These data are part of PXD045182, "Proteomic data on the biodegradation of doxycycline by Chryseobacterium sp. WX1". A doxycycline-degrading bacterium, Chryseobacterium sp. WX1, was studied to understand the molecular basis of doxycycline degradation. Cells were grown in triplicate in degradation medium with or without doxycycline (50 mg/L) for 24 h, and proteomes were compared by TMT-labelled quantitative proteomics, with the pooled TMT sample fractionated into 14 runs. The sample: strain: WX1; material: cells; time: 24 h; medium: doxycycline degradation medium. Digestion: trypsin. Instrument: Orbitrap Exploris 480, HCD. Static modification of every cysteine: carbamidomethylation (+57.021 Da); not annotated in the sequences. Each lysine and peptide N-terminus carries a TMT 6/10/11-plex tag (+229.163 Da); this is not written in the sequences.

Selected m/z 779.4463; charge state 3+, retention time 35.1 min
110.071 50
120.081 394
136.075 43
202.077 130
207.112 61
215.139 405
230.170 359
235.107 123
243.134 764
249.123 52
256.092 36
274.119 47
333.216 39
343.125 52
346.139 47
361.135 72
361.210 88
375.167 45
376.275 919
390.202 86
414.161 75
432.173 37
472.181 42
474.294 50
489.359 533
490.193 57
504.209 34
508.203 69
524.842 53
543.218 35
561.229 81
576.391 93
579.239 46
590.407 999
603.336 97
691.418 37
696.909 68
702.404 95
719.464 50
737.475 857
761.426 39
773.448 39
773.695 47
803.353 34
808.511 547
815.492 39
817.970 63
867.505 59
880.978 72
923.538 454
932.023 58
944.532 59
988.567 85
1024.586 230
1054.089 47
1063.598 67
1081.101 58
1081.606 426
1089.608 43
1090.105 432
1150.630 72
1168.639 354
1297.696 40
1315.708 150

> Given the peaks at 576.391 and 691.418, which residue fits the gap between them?
The match is aspartate (D): gap 115.027, residue mass 115.027.

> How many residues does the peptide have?
14 residues long.

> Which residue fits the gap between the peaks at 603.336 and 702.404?
Delta = 99.068; match: valine (V) (residue mass 99.068).

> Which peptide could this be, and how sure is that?
MLEVIETNEKDTVK (0.99)

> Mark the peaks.
376.275: y1, 230.170: whole tag, 603.336: b3, 702.404: b4, 576.391: y3, 361.210: b1, 988.567: y13++, 880.978: b11++, 696.909: y8++, 817.970: y10++, 867.505: y11++, 944.532: b6, 932.023: y12++, 524.842: y5++, 474.294: b2, 773.448: parent-H2O+++, 333.216: a1, 761.426: y9++, 815.492: b5, 691.418: y4

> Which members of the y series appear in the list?
y1, y3, y4, y5, y8, y9, y10, y11, y12 and y13.

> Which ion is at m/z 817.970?
m/z 817.970 is assigned as y10++, that is, the last 10 residues (IETNEKDTVK), charge 2+.

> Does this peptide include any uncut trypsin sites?
1 skipped, after K10.